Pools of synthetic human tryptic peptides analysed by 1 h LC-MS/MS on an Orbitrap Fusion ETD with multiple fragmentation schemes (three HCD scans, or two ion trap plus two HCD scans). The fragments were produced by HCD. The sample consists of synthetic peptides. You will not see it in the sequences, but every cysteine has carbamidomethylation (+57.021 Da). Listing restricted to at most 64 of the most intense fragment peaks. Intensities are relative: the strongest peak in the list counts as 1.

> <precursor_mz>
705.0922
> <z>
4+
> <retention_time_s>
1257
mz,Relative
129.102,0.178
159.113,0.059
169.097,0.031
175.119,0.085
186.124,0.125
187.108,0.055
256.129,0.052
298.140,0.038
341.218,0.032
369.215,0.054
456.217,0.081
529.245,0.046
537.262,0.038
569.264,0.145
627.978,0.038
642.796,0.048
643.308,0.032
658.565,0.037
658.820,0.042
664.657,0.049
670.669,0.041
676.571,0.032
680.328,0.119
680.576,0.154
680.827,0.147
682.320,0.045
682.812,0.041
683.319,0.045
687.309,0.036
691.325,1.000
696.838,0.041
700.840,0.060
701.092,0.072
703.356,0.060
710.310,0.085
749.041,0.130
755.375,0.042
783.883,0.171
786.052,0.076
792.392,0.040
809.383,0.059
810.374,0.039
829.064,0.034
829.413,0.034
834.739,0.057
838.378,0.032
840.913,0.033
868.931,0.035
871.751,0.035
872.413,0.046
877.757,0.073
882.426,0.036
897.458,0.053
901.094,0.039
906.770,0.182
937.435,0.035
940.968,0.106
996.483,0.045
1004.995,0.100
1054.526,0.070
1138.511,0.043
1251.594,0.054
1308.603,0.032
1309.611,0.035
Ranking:
1. VSEEQHVQSGGLGKPFPEGERPCHR (prob. 99%)
Elemental formula: C119H185N39O39S
Calculated mass: 2816.3413 Da
Mass error: -0.6 ppm
Matched intensity: 78%
Backbone bonds with an ion: 18 of 24
Residues the ladder does not order: E4-Q5, P17-E18, G19-R21, P22-H24
Marked peaks: 159.11: a(2); 169.10: b(2)-H2O; 175.12: y(1); 186.12: int(GK); 187.11: b(2); 298.14: b(3)-H2O; 456.22: y(7) 2+; 569.26: y(4); 642.80: y(10) 2+; 658.57: y(23) 4+; 658.82: y(23) 4+ iso1; 680.33: y(24) 4+; 680.58: y(24) 4+ iso1; 680.83: y(24) 4+ iso2; 682.32: y(11)-H2O 2+; 682.81: y(11)-NH3 2+; 683.32: y(11)-NH3 2+ iso1; 691.33: y(11) 2+; 700.84: precursor-NH3 4+; 701.09: precursor-NH3 4+ iso1; 703.36: y(19) 3+; 710.31: b(6); 749.04: y(20) 3+; 755.38: y(12) 2+; 783.88: y(13) 2+; 809.38: b(7); 834.74: y(22) 3+; 840.91: b(16) 2+; 868.93: y(15) 2+; 877.76: y(23) 3+; 897.46: y(16) 2+; 906.77: y(24) 3+; 937.44: b(8); 940.97: y(17) 2+; 996.48: y(18)-NH3 2+; 1005.00: y(18) 2+; 1054.53: y(19) 2+; 1138.51: b(11); 1251.59: b(12); 1308.60: b(13); 1309.61: b(13) iso1